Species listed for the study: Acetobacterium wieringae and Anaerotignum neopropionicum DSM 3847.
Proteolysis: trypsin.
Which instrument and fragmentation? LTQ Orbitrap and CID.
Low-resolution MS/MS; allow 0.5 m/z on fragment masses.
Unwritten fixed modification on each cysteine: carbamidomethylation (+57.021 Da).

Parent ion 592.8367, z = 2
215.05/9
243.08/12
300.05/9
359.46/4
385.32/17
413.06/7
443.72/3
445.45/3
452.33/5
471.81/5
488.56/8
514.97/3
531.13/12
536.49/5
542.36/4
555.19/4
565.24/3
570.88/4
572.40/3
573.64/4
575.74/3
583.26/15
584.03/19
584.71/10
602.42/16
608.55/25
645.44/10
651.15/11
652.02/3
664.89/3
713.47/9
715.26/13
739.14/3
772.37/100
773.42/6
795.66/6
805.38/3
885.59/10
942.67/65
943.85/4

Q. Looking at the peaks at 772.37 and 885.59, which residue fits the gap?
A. Gap of 113.22 observed, consistent with residue mass 113.08 for leucine or isoleucine (L/I).

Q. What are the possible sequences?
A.
1. IEGIGINEIAR	99%

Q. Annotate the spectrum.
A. 215.05: a2, 243.08: b2, 300.05: b3, 385.32: a4, 413.06: b4, 452.33: b5-H2O, 471.81: y9++, 536.49: y10++, 565.24: b6-H2O, 583.26: b6, 584.03: p-H2O++, 602.42: y5, 715.26: y6, 772.37: y7, 773.42: y7 isotope, 885.59: y8, 942.67: y9, 943.85: y9 isotope

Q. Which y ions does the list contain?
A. y5, y6, y7, y8, y9 and y10.

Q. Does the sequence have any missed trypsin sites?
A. No missed sites.

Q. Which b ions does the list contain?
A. b2, b3, b4 and b6.

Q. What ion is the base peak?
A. The peak at m/z 772.37 belongs to y7, i.e. the last 7 residues (GINEIAR), charge 1+.